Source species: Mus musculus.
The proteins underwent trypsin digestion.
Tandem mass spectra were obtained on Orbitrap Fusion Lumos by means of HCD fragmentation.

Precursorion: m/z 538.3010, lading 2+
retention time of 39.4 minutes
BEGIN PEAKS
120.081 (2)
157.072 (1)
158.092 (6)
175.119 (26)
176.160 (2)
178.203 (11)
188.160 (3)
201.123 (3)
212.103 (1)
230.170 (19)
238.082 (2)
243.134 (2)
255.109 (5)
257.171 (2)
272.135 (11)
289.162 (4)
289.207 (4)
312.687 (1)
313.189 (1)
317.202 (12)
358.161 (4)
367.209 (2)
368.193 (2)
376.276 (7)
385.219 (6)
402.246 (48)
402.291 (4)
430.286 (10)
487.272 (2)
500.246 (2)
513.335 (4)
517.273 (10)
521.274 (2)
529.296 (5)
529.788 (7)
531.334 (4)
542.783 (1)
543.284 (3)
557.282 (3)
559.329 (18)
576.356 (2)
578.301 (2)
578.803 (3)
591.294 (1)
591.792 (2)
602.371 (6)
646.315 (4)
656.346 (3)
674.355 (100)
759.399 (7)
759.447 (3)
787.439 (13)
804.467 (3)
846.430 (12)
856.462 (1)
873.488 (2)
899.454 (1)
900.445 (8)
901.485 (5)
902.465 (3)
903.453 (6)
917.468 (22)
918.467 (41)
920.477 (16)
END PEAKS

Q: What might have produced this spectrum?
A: [+229.1629]-SLEDLNR
ID confidence: almost certain

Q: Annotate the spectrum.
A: {"175.119": "y1", "289.162": "y2", "402.246": "y3", "517.273": "y4", "646.315": "y5", "759.399": "y6", "317.202": "b1", "430.286": "b2", "559.329": "b3", "674.355": "b4", "787.439": "b5", "901.485": "b6", "158.092": "y1-NH3", "272.135": "y2-NH3", "385.219": "y3-NH3", "500.246": "y4-NH3", "656.346": "b4-H2O", "289.207": "a1", "402.291": "a2", "531.334": "a3", "759.447": "a5", "873.488": "a6", "529.296": "p-H2O++", "529.788": "p-NH3++", "243.134": "int LE", "358.161": "int LED", "230.170": "tag ion"}

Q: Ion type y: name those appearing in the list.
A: y1, y2, y3, y4, y5 and y6.

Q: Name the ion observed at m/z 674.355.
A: m/z 674.355 corresponds to b4, i.e. the first 4 residues (SLED), charge 1+.

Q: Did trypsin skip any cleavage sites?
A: The peptide contains none.

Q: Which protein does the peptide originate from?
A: Apolipoprotein A-IV (Apoa4, P06728), residues 288 to 294.